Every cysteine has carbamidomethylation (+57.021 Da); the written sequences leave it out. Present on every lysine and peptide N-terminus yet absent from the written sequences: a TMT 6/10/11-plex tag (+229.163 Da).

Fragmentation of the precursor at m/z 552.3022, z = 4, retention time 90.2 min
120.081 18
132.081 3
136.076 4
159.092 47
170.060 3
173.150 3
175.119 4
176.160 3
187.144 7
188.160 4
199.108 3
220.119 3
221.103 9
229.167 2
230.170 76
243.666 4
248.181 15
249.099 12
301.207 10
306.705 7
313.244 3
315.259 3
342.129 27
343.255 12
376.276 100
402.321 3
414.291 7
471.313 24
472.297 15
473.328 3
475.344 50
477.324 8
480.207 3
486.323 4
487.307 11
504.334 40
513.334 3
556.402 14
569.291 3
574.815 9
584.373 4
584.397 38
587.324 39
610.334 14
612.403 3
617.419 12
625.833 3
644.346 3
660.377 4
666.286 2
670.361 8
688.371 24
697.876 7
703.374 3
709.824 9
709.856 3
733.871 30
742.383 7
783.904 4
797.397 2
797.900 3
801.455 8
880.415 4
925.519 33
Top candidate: LEDTLWAGLTDQHVK and a sodium ion in place of a proton (+21.982 Da), position not fixed by the fragments [0.90]
From protein: 3-ketoacyl-CoA thiolase, mitochondrial (Acaa2, Q8BWT1); Species: Mus musculus; Neutral mass: 2205.180 Da
What each peak is: {"y1": 376.28, "whole tag": 230.17, "y2": 475.34, "immonium W": 159.09, "b3": 587.32, "b4": 688.37, "b2": 472.30, "y9(2+)": 610.33, "b1": 343.26, "y8(2+)": 574.82, "b4-H2O": 670.36, "b5": 801.46, "y3(2+)": 306.71, "a4": 660.38, "a1": 315.26, "y10(2+)": 703.37, "LTD[+21.9819]Q internal": 480.21, "y3": 612.40}

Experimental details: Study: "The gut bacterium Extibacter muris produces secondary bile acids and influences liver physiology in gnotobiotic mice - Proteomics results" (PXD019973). Source organism: Mus musculus. Conditions of this sample: material: liver. The enzyme used for digestion was trypsin. The instrument used was Q Exactive HF.